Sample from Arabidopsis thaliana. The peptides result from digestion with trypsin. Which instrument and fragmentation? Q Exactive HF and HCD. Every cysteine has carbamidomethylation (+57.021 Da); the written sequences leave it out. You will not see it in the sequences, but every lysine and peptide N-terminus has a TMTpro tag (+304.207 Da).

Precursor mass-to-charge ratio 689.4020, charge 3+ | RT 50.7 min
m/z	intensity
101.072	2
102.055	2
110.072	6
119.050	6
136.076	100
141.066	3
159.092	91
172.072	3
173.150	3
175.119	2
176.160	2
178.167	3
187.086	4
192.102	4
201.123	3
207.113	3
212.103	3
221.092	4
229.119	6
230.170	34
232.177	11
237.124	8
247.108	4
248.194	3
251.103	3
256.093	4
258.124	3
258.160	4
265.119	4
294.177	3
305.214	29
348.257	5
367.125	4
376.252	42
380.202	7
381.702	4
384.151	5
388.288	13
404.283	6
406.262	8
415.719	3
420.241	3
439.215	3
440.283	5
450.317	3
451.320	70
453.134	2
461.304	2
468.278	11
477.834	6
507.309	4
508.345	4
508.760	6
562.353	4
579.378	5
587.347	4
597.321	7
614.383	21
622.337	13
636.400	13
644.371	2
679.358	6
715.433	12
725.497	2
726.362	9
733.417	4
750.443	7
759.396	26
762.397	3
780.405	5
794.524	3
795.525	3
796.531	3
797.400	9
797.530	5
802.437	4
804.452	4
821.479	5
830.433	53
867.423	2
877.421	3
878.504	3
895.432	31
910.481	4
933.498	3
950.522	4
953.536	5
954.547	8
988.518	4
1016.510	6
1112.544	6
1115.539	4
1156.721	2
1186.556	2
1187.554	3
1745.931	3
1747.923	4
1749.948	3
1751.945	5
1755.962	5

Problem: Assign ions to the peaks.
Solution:
136.076  imm Y
451.320  y1+
305.214  cleaved tag
468.278  b1+
797.400  b4+
726.362  b3+
597.321  b2+
1112.544  b7+
477.834  y3++
440.283  a1+
910.481  b5+
102.055  imm E
1156.721  y5+

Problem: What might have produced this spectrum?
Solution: YEEALSDAKK
Estimated confidence: 99%
Other contenders: -

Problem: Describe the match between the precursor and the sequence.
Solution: Theoretical m/z = 689.4032, thus error = -1.7 ppm.

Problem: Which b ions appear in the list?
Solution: b1, b2, b3, b4, b5 and b7.